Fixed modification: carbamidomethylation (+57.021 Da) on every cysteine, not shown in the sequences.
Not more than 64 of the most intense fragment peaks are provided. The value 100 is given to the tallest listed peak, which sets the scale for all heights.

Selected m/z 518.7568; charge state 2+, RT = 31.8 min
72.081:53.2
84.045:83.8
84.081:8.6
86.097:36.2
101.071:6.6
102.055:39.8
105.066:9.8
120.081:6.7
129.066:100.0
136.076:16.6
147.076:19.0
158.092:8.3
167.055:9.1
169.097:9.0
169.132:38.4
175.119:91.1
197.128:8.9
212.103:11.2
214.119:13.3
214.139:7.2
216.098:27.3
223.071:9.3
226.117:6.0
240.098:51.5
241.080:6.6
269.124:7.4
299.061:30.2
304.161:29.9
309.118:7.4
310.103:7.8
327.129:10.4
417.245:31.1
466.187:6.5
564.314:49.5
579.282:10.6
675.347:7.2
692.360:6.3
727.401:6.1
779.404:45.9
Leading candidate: EQSQFLER
Confidence: 99%
PTMs: none
Chemical formula: C44H69N13O16
Calculated mass: 1035.4985 Da
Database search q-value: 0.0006
Precursor neutral mass: 1035.499 Da
Order taken from the database: E1-Q2, S3-Q4
Fragment ions:
72.081:53.2 (n/a)
84.045:83.8 (imm. E-H2O)
84.081:8.6 (n/a)
86.097:36.2 (imm. L/I)
101.071:6.6 (imm. Q)
102.055:39.8 (a(1))
105.066:9.8 (n/a)
120.081:6.7 (imm. F)
129.066:100.0 (n/a)
136.076:16.6 (n/a)
147.076:19.0 (n/a)
158.092:8.3 (y(1)-NH3)
167.055:9.1 (n/a)
169.097:9.0 (n/a)
169.132:38.4 (n/a)
175.119:91.1 (y(1))
197.128:8.9 (n/a)
212.103:11.2 (n/a)
214.119:13.3 (n/a)
214.139:7.2 (n/a)
216.098:27.3 (int. QS)
223.071:9.3 (n/a)
226.117:6.0 (n/a)
240.098:51.5 (b(2)-H2O)
241.080:6.6 (b(2)-NH3)
269.124:7.4 (n/a)
299.061:30.2 (n/a)
304.161:29.9 (y(2))
309.118:7.4 (n/a)
310.103:7.8 (n/a)
327.129:10.4 (b(3)-H2O)
417.245:31.1 (y(3))
466.187:6.5 (n/a)
564.314:49.5 (y(4))
579.282:10.6 (n/a)
675.347:7.2 (y(5)-NH3)
692.360:6.3 (n/a)
727.401:6.1 (n/a)
779.404:45.9 (y(6))

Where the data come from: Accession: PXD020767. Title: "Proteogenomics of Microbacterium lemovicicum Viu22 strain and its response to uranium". Sample source (organism): Microbacterium sp. LEw-1055. The sample: strain: Viu22. enzyme=trypsin. Spectra were acquired on Q Exactive HF.